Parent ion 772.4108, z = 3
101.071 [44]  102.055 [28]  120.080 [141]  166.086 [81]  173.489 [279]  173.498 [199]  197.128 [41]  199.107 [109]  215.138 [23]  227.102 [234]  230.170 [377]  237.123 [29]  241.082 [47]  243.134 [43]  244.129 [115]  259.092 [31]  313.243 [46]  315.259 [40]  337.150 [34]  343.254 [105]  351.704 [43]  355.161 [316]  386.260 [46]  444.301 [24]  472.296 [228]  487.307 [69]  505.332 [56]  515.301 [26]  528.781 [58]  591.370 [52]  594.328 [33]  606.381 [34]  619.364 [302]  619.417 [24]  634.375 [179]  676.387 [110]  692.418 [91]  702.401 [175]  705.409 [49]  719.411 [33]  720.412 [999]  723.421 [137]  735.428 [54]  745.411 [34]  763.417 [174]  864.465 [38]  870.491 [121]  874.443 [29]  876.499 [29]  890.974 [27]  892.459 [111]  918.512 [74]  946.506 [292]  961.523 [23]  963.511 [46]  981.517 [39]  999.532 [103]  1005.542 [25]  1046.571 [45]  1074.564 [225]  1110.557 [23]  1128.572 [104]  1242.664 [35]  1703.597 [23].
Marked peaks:
y1 166.086
y2 237.123
y4 723.421
y5 870.491
y6 999.532
y7 1128.572
b1 343.254
b2 472.296
b3 619.364
b4 720.412
b6 946.506
b7 1074.564
y4-H2O 705.409
y6-H2O 981.517
y7-H2O 1110.557
b4-H2O 702.401
a1 315.259
a2 444.301
a3 591.370
a4 692.418
a6 918.512
a7 1046.571
int TP 199.107
int IE-CO 215.138
int PE 227.102
int EE-H2O 241.082
int IE 243.134
int EE 259.092
int PEQ-H2O 337.150
int PEQ 355.161
int K[+229.1629]E 487.307
int FK[+229.1629] 505.332
int EFK[+229.1629] 634.375
int EEFK[+229.1629] 763.417
immonium Q 101.071
immonium E 102.055
immonium F 120.080
whole tag 230.170
Possible identities:
#1 [+229.1629]-IEFTPEQIEEFK[+229.1629]EAF: near certain, 99%
Elemental formula: C103[13C]8H165N19[15N]2O32
Calculated monoisotopic mass: 2314.2139 Da
Precursor mass error: -1.4 ppm
Cleavages seen: 12 of 14
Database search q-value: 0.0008
Cleavage: one end was not made by the enzyme

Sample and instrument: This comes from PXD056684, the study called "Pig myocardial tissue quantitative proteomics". The biological material was derived from Sus scrofa domesticus. Conditions of this sample: strain: Large White; material: myocardial tissue. The sample was digested using trypsin. MS instrument: Orbitrap Fusion | fragmentation: HCD.